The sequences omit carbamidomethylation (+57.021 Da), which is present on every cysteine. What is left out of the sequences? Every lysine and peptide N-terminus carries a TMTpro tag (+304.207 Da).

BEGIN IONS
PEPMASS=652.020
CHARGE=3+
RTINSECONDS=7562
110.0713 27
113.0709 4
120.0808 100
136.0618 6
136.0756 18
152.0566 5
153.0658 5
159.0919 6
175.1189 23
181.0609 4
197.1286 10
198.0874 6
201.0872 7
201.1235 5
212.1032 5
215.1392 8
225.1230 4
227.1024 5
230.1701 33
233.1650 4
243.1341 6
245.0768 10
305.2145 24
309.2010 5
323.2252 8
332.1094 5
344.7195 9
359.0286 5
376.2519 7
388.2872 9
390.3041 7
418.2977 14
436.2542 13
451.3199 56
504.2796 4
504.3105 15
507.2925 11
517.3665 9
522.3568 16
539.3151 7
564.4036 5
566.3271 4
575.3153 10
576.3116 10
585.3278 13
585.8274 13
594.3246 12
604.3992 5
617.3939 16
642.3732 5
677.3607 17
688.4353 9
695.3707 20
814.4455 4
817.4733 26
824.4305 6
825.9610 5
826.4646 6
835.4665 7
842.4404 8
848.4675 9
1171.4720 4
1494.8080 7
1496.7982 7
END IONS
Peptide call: LVSEDEAAFLASLER
Certainty: strong
Modifications: only the fixed ones
Monoisotopic mass: 1953.0380 Da
Backbone bonds with an ion: 8 of 14
Source protein: Alanine--tRNA ligase, mitochondrial (AARS2, Q5JTZ9)
Position in protein: 400-414
Measured neutral mass: 1953.038 Da
Fragment matches: y1 (175.1189), y4 (504.2796), y5 (575.3153), y7 (835.4665), b1 (418.2977), b2 (517.3665), b3 (604.3992), b5 (848.4675), a1 (390.3041), int SED (332.1094), immonium F (120.0808), tag ion (305.2145)

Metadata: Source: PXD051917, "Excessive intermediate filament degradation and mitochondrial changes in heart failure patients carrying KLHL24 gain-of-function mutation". Sample species: Homo sapiens. Digestion was done with trypsin. The instrument was Orbitrap Exploris 480, and the fragmentation method was HCD.